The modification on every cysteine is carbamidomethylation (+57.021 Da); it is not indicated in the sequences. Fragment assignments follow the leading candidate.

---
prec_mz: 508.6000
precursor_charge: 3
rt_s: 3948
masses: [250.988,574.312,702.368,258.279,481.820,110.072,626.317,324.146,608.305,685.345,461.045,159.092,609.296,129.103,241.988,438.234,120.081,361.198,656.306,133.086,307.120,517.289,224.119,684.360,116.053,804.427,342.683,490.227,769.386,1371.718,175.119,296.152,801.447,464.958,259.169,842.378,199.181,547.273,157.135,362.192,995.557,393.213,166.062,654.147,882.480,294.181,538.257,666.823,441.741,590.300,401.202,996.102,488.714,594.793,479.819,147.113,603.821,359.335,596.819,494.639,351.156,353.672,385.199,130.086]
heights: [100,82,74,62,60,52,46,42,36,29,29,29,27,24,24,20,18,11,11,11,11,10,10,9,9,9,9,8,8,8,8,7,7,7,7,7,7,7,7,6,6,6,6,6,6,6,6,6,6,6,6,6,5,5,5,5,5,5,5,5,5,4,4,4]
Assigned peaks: 175.119 is y1 | 361.198 is y2 | 517.289 is y4 | 574.312 is y5 | 702.368 is y6 | 626.317 is b6 | 685.345 is y6-NH3 | 393.213 is b4-NH3 | 608.305 is b6-H2O | 609.296 is b6-NH3 | 804.427 is b8-H2O | 401.202 is internal LADT | 159.092 is Imm-W
Putative peptide: QPLADTPVQGGVWR
Match confidence: 90%
Formula: C68H106N20O20
Monoisotopic mass: 1522.7892 Da
Matched intensity: 35%
Precursor neutral mass: 1522.778 Da

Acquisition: The sample is from Homo sapiens. Digestion was done with trypsin. For these spectra the fragmentation method was HCD.